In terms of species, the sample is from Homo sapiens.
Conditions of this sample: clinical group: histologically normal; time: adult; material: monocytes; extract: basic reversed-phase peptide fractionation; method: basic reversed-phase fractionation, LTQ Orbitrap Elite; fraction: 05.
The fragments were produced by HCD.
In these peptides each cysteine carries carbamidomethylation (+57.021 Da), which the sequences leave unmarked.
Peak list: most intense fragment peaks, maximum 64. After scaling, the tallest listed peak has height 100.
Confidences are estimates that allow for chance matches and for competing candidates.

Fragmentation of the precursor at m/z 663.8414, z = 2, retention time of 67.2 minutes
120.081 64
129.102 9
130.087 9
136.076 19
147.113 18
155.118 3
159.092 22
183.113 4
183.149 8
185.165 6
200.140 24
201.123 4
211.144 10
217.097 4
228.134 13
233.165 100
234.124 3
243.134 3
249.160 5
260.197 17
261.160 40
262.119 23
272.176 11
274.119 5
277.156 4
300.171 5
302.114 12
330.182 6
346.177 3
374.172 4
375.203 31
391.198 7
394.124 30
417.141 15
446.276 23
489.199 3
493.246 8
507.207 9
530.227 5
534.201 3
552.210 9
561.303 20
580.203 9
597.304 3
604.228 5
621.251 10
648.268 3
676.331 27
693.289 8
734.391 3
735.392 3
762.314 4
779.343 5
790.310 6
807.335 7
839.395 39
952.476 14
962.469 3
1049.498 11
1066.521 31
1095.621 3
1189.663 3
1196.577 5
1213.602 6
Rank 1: LFNLYDDWLK - high
Elemental formula: C65H91N13O17
Monoisotopic mass: 1325.6656 Da
Mass error: +2.0 ppm
Explained intensity: 81%
Protein match: Pre-mRNA-processing-splicing factor 8 (PRPF8, Q6P2Q9)
Observed mass: 1325.668 Da
Order not fixed by the main ion series: L1-F2
What each peak is: a2 233.165, imm(F) 120.081, b2 261.160, y6 839.395, b3 375.203, y8 1066.521, YDD internal 394.124, y5 676.331, NL-CO internal 200.140, y3 446.276, FN internal 262.119, imm(W) 159.092, y4 561.303, imm(Y) 136.076, y1 147.113, y2 260.197, DDW internal 417.141, y7 952.476, NL internal 228.134, DW internal 302.114, y8-NH3 1049.498, WL-CO internal 272.176, y1-H2O 129.102, y1-NH3 130.087, LYDD internal 507.207, YDDW internal 580.203, NLY internal 391.198, DDWL internal 530.227, LY-CO internal 249.160, DW-CO internal 274.119, WL internal 300.171, LY internal 277.156, FN-CO internal 234.124